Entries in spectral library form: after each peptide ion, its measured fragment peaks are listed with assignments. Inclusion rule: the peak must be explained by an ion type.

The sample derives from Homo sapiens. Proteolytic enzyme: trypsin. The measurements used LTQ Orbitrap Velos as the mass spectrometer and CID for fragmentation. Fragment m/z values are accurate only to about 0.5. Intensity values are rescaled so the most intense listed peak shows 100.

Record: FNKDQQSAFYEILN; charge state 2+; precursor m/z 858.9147
peak 1472.7 / 62 [b12 M+1]
peak 1471.7 / 88 [b12]
peak 1359.6 / 43 [b11 M+1]
peak 1358.6 / 58 [b11]
peak 1230.5 / 45 [b10 M+1]
peak 1229.5 / 58 [b10]
peak 1213.6 / 12 [y10 M+1]
peak 1212.6 / 22 [y10]
peak 1195.7 / 13 [y10-NH3]
peak 1084.6 / 19 [y9]
peak 1067.5 / 62 [b9 M+1]
peak 1066.5 / 84 [b9]
peak 957.5 / 18 [y8 M+1]
peak 956.4 / 42 [y8]
peak 920.5 / 43 [b8 M+1]
peak 919.5 / 96 [b8]
peak 902.5 / 18 [b8-NH3]
peak 901.4 / 17 [b8-H2O]
peak 848.5 / 25 [b7]
peak 799.6 / 28 [y6 M+1]
peak 798.5 / 73 [y6]
peak 762.6 / 31 [b6 M+1]
peak 761.5 / 100 [b6]
peak 736.3 / 72 [b12²⁺]
peak 652.5 / 23 [y5 M+1]
peak 651.3 / 63 [y5]
peak 633.4 / 33 [b5]
peak 505.3 / 25 [b4]
peak 488.3 / 25 [y4]
peak 471.2 / 13 [y4-NH3]
peak 359.1 / 15 [y3]
Conf.: confident, 99%

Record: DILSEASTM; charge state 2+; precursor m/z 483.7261
peak 817.5 / 4 [b8]
peak 800.6 / 3 [b8-H2O M+1]
peak 799.5 / 8 [b8-H2O]
peak 738.5 / 9 [y7]
peak 717.5 / 3 [b7 M+1]
peak 716.4 / 11 [b7]
peak 630.4 / 11 [b6 M+1]
peak 629.3 / 28 [b6]
peak 626.3 / 4 [y6 M+1]
peak 625.4 / 13 [y6]
peak 559.3 / 4 [b5 M+1]
peak 558.4 / 26 [b5]
peak 541.3 / 2 [b5-H2O M+1]
peak 540.3 / 9 [b5-H2O]
peak 538.3 / 4 [y5]
peak 474.9 / 100 [parent-H2O²⁺]
peak 430.4 / 1 [b4 M+1]
peak 429.3 / 7 [b4]
peak 411.3 / 2 [b4-H2O]
peak 410.3 / 2 [y4 M+1]
peak 409.3 / 29 [y4]
peak 391.3 / 4 [y4-H2O]
peak 342.4 / 8 [b3]
peak 338.2 / 15 [y3]
peak 251.2 / 5 [y2]
peak 229.3 / 7 [b2]
peak 201.2 / 2 [a2]
peak 150.1 / 4 [y1]
Conf.: confident, 99%

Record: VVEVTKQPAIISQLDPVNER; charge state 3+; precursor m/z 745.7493
peak 1179.6 / 9 [b11 M+1]
peak 1178.7 / 13 [b11]
peak 1066.6 / 8 [b10 M+1]
peak 1065.6 / 14 [b10]
peak 1057.6 / 21 [y9]
peak 1031.4 / 11 [b19²⁺]
peak 966.5 / 19 [b18²⁺]
peak 954.8 / 10 [y17²⁺]
peak 860.2 / 7 [b16²⁺]
peak 843.4 / 24 [y7 M+1]
peak 842.5 / 45 [y7]
peak 811.6 / 44 [b15²⁺]
peak 784.5 / 9 [b7]
peak 754.1 / 9 [b14²⁺]
peak 730.5 / 32 [y6 M+1]
peak 729.4 / 100 [y6]
peak 697.7 / 41 [b13²⁺]
peak 633.6 / 20 [b12²⁺ or y11-H2O²⁺]
peak 615.4 / 15 [y5 M+1]
peak 614.3 / 36 [y5]
peak 590.2 / 27 [b11²⁺]
peak 586.0 / 16 [y10²⁺]
peak 533.6 / 13 [b10²⁺]
peak 529.5 / 20 [y9²⁺]
Conf.: confident, 99%